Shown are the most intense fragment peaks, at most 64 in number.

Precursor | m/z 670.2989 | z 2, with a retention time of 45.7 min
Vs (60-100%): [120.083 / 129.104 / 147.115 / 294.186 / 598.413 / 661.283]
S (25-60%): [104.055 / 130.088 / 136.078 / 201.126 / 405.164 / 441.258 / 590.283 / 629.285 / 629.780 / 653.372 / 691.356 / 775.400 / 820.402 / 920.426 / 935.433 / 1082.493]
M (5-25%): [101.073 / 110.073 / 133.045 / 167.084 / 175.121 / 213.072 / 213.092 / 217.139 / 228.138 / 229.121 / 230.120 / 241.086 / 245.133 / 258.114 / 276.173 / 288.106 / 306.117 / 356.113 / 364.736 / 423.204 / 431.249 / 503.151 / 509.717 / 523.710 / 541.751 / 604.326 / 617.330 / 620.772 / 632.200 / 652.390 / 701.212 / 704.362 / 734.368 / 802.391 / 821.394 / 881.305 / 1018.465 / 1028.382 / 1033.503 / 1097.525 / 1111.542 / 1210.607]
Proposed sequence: C[Carbamidomethyl]PFC[Carbamidomethyl]ASWHFK (confidence 99%)
Mods: carbamidomethylation on C1 and carbamidomethylation on C4 | Calculated monoisotopic mass: 1338.5638 Da | Mass error: +14.5 ppm | Backbone bonds with an ion: 9 of 9 | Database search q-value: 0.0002
Marked peaks: 147.115 = y_1 | 294.186 = y_2 | 431.249 = y_3 | 617.330 = y_4 | 704.362 = y_5 | 775.400 = y_6 | 935.433 = y_7 | 541.751 = y_8^2 | 590.283 = y_9^2 | 405.164 = b_3 | 523.710 = b_8^2 | 129.104 = y_1-H2O | 130.088 = y_1-NH3 | 276.173 = y_2-H2O | 133.045 = a_1 | 217.139 = int PF-CO | 245.133 = int PF | 110.073 = imm H | 120.083 = imm F

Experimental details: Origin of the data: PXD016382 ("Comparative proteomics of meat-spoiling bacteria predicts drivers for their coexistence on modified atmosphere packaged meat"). Conditions of this sample: material: bacterial cells; medium: meat simulation medium; time: exponential growth phase. The proteins had been digested by trypsin. Acquisition details: instrument Q Exactive HF-X, fragmentation HCD.